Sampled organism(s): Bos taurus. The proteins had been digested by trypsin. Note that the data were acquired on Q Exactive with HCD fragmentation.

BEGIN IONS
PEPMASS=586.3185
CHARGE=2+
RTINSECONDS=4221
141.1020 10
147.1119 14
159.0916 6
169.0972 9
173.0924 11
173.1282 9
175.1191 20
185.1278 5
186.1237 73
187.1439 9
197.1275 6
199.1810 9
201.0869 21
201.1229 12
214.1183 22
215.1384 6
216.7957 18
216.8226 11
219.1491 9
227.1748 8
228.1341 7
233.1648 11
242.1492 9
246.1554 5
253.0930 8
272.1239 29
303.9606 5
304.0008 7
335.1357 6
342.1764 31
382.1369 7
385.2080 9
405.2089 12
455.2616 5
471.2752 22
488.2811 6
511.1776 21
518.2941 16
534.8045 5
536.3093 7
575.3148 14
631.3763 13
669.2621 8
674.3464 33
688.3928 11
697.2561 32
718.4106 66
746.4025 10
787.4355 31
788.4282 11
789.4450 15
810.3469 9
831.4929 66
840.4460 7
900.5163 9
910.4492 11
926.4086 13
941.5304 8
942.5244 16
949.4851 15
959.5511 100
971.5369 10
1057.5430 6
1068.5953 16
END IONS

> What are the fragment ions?
* 674.3464 = y6
* 787.4355 = y7
* 272.1239 = b3
* 201.0869 = b2
* 175.1191 = y1
* 173.0924 = a2
* 385.2080 = b4
* 900.5163 = y8
* 488.2811 = y4
* 246.1554 = y2

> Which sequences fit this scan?
- AEALLGELEAR, 0.99
Apparently also in the isolation window: NVQLSLLTER (2+, m/z 586.84): b2 214.1183, b3 342.1764, y3 405.2089, b4 455.2616, y4 518.2941, y5 631.3763, y6 718.4106, y7 831.4929, y8 959.5511